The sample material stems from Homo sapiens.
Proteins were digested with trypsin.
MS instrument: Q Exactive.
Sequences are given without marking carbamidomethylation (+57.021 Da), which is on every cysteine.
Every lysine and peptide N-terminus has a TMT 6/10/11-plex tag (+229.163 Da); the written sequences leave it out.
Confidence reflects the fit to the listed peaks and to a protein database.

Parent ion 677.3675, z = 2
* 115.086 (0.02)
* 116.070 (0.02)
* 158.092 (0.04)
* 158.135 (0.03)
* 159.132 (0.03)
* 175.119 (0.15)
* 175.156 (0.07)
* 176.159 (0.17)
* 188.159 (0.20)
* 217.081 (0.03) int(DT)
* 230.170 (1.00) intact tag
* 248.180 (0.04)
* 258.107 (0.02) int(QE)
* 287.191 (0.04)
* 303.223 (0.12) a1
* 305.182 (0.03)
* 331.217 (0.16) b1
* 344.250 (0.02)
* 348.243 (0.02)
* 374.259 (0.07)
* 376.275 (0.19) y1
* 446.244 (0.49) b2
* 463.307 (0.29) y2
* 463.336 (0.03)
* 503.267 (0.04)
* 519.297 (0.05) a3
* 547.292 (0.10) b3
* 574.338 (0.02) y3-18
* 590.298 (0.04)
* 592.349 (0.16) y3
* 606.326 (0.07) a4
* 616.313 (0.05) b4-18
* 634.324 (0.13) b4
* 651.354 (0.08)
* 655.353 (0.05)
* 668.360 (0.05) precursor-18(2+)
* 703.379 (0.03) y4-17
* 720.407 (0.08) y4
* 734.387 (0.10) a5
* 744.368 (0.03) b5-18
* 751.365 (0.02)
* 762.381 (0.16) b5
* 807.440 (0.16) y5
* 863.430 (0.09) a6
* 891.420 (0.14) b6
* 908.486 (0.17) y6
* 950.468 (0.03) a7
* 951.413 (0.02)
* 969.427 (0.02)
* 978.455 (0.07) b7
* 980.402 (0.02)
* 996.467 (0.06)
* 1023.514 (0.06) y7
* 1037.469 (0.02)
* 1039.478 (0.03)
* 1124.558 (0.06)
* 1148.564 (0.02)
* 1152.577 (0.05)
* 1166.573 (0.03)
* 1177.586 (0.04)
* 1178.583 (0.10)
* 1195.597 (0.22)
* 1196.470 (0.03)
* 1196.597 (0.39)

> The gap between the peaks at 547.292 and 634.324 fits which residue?
The difference is 87.032, which corresponds to serine (S), residue mass 87.032.

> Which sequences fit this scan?
TDTSQESK
Confidence in the match: confident
Runners-up: none

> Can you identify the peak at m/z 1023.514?
m/z 1023.514 is identified as y7, representing the last 7 residues (DTSQESK), charge 1+.

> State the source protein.
Exportin-5 (XPO5, Q9HAV4), residues 209 to 216.